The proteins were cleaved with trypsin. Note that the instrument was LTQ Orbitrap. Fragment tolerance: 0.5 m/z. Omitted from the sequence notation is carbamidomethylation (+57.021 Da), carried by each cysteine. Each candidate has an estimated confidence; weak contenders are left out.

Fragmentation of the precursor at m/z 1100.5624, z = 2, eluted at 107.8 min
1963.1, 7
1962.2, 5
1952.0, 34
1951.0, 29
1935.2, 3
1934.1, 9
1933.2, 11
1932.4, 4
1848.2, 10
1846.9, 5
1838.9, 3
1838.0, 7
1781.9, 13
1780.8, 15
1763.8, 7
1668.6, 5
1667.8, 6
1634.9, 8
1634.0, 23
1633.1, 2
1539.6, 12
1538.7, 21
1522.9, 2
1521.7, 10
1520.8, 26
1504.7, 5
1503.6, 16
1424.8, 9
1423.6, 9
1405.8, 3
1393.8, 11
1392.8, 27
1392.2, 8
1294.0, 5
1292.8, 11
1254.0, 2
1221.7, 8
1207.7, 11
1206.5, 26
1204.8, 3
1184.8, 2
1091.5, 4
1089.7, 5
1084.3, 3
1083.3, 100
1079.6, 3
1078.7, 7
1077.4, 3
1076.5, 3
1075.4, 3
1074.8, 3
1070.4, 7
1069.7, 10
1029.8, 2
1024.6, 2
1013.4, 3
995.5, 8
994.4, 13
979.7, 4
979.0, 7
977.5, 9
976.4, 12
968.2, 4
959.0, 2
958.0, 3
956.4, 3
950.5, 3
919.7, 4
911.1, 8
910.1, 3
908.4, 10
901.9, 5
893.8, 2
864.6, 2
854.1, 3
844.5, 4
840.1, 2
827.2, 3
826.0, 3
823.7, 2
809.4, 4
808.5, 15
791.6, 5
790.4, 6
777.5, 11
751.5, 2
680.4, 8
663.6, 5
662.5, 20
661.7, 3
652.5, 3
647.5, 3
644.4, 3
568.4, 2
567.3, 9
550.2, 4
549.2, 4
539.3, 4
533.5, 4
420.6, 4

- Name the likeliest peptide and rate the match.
  1) HTDNVIQWLNAMDEIGLPK[Label:13C(6)] (0.99)

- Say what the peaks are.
  b17+ isotope 1952.0
b17+ 1951.0
y12+ 1392.8
y13+ or b13-H2O+ 1520.8
y11+ 1206.5
y14+ 1634.0
b13+ 1538.7
y6+ 662.5
b15+ 1780.8
b7+ 808.5
b15+ isotope 1781.9
b8+ 994.4
b13+ isotope 1539.6
b8-H2O+ 976.4
y12+ isotope 1393.8
y7+ 777.5
y11+ isotope 1207.7
b11+ 1292.8
y8+ 908.4
b12+ isotope 1424.8
b5+ 567.3
b12+ 1423.6
b10+ 1221.7
y14+ isotope 1634.9
b6+ 680.4
b8+ isotope 995.5
b15-NH3+ 1763.8
y17+ isotope 1963.1
b16+ 1838.0
b7-H2O+ 790.4
b14+ 1667.8
y6+ isotope 663.6
y17+ 1962.2
b9-H2O+ 1089.7
y16+ 1846.9
b7+ isotope 809.4
y5+ 533.5
b5-NH3+ 550.2
b5-H2O+ 549.2
y9+ 979.7
a5+ 539.3
y6-H2O+ 644.4
b16+ isotope 1838.9
y10-NH3+ 1076.5
b12-H2O+ 1405.8
b5+ isotope 568.4

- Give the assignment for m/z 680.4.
  m/z 680.4 is b6+: the first 6 residues (HTDNVI), charge 1+.